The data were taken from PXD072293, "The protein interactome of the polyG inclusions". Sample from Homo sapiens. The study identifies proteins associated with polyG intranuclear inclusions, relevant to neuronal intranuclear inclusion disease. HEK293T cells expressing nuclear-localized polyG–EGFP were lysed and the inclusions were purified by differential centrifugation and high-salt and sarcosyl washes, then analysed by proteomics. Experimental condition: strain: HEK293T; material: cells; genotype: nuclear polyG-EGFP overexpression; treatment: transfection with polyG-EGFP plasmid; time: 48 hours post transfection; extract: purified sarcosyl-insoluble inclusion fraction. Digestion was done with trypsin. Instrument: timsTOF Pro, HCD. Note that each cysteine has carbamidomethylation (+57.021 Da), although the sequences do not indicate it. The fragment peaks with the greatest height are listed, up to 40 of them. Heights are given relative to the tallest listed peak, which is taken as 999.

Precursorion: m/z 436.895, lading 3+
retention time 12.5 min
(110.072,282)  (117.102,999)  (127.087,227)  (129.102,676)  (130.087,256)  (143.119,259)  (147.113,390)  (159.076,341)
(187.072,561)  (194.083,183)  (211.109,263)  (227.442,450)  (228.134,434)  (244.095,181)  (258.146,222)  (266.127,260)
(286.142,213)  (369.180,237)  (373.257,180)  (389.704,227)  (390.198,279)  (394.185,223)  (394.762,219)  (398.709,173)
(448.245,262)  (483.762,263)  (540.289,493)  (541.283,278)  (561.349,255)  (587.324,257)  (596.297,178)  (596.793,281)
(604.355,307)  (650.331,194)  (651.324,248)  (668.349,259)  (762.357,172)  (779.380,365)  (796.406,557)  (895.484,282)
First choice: VQDAVQQHQQK (confidence 99%)
Modified residues: none
Explained intensity: 66%
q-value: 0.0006
Taxon: Homo sapiens
Residues whose order the peaks leave open: V1-Q2, H8-Q10
Fragment matches: 110.072: H immonium, 129.102: y1-H2O, 130.087: y1-NH3, 147.113: y1, 159.076: internal DA-CO, 187.072: internal DA, 211.109: b2-NH3, 228.134: b2, 244.095: internal QD, 258.146: y2-NH3, 266.127: internal QH, 286.142: internal DAV, 390.198: y6-NH3^2, 394.185: internal QQH, 398.709: y6^2, 448.245: y7^2, 483.762: y8^2, 540.289: y4, 541.283: y9^2, 596.297: y10-H2O^2, 596.793: y10-NH3^2, 651.324: y5-NH3, 668.349: y5, 779.380: y6-NH3, 796.406: y6, 895.484: y7